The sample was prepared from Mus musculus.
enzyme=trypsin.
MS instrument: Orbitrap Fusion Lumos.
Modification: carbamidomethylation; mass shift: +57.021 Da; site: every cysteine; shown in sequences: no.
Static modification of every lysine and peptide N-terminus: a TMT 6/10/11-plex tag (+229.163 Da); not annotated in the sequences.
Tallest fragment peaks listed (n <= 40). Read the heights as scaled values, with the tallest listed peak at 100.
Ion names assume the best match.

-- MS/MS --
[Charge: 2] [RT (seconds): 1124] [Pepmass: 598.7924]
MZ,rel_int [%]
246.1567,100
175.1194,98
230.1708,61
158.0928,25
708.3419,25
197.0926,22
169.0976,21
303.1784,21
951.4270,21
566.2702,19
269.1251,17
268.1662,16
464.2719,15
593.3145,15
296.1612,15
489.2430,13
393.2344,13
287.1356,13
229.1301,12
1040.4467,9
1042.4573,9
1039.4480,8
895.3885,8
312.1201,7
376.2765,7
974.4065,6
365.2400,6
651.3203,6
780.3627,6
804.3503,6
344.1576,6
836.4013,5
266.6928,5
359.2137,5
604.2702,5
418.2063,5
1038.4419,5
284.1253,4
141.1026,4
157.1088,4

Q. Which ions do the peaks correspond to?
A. y1 = 175.12; y2 = 246.16; y4 = 489.24; y5 = 604.27; y7 = 804.35; b1 = 393.23; b2 = 464.27; b3 = 593.31; b4 = 708.34; b5 = 836.40; b6 = 951.43; y1-H2O = 157.11; y1-NH3 = 158.09; y2-NH3 = 229.13; y3-NH3 = 344.16; a1 = 365.24; cleaved tag = 230.17

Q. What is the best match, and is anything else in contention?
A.
1. YAEDQDAR	firm, 99%
Apparently also in the isolation window: EYEEDGAR (2+), giving y3 = 303.18; y4 = 418.21; b3 = 651.32; b4 = 780.36; b5 = 895.39